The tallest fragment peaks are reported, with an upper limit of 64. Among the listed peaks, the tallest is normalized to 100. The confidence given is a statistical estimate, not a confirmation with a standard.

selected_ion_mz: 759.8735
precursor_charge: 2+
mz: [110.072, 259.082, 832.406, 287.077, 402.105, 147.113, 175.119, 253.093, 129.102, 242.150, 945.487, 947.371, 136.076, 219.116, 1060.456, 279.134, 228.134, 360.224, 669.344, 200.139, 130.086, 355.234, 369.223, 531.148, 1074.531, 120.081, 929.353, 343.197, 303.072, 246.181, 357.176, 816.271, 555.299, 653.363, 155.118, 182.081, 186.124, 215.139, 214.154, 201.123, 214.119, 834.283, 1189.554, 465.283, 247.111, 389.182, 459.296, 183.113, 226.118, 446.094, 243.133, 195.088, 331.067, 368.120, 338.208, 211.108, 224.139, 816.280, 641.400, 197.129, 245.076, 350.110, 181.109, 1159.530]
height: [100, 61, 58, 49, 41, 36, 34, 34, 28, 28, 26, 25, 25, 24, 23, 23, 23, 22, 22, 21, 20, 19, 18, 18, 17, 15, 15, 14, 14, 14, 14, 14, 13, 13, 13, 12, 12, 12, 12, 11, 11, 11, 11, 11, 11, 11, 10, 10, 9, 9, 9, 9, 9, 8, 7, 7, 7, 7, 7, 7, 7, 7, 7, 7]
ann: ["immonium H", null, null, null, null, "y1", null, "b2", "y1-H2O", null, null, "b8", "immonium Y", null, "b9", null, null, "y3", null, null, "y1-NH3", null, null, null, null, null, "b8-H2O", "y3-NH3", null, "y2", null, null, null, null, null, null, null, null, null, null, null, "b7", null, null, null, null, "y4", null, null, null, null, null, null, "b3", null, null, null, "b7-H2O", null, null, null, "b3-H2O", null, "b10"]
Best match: HDDESYSLLVNVK (confidence 99%)
Modifications: none
Molecular formula: C66H103N17O24
Monoisotopic mass: 1517.7362 Da
Error: -2.5 ppm
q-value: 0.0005
Protein: Uncharacterized protein LOC118262687 isoform X1 (LOC118262687, A0A9R0EFS3)
Residues: 4176-4188
Protein's organism: Spodoptera frugiperda
Neutral mass: 1517.732 Da
Order not shown by the fragments: H1-D2, E4-S7

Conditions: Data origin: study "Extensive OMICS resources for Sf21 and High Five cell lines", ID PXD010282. Organisms in this study: Spodoptera frugiperda and Trichoplusia ni. The proteins underwent trypsin digestion. Fragment m/z values are singly charged equivalents where a charge could be assigned, and as recorded otherwise.